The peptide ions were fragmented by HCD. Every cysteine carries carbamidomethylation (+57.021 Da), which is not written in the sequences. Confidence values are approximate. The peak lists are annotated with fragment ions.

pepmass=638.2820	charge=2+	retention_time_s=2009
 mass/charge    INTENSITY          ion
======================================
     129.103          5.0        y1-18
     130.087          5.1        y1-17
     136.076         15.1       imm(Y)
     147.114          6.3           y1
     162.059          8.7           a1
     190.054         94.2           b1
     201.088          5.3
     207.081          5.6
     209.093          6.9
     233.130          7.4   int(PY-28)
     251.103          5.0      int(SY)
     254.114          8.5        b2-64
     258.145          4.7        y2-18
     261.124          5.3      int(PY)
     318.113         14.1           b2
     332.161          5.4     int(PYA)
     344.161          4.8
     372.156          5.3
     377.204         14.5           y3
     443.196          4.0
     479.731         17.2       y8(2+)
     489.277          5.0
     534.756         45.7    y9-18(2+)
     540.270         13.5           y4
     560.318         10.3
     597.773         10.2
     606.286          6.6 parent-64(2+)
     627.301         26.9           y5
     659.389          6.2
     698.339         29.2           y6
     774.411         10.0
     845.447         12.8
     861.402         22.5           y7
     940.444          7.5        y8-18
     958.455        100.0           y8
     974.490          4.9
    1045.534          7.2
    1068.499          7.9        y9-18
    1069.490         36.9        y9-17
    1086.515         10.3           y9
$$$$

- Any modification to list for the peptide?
  Yes: acetylation on the N-terminus and oxidation on M1.

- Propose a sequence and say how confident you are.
  [Acetyl]-M[Oxidation]QPYASYTEK - 99%

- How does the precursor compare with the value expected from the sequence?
  Calculated m/z: 638.2817; error: +0.4 ppm.